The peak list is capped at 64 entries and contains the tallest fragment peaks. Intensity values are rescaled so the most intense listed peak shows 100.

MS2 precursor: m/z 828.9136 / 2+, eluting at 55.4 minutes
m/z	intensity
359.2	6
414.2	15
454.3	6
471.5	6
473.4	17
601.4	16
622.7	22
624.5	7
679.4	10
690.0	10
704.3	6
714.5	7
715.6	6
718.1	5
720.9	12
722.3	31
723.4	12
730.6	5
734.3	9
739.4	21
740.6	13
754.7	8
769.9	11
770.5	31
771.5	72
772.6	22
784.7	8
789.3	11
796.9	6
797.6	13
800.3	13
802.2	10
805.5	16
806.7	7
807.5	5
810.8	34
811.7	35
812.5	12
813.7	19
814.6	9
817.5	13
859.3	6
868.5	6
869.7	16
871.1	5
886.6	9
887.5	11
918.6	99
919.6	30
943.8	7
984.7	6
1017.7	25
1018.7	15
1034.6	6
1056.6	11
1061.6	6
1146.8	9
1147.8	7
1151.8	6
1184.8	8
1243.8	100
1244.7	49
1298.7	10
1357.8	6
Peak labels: y3+ +PDK 359.2 | y4+ +N 473.4 | y5+ +Q 601.4 | y6+ +L 714.5 | y7+ +G 771.5 | y8+ +F 918.6 | y9+ +V 1017.7 | y10+ +E 1146.8 | y11+ +P 1243.8 | y12+ +N 1357.8 | y12++ 679.4 | b4+ 414.2 | b7+ +PEV 739.4 | b8+ +F 886.6 | b10+ +GL 1056.6 | b11+ +Q 1184.8 | b12+ +N 1298.7 | b8-H2O+ 868.5 | b7+ isotope 740.6 | y7+ isotope 772.6 | y8+ isotope 919.6 | y9+ isotope 1018.7 | y10+ isotope 1147.8 | y11+ isotope 1244.7
Proposed peptide: LGENPEVFGLQNPDK
Match confidence: secure
Formula: C73H113N19O25
Precursor mass error: -1.7 ppm

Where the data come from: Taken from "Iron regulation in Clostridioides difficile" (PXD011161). Origin (species): Clostridioides difficile 050-P50-2011. Sample conditions: material: cells (cytoplasmic proteome); genotype: wild type; treatment: high iron; dose: 15 µM iron; time: exponential growth phase; medium: Clostridium difficile minimal medium (CDMM). Peptides were generated by digestion with trypsin. Fragmentation was carried out by CID, with LTQ Orbitrap Elite as the instrument. Fragment masses are of low resolution, good to about 0.5 m/z.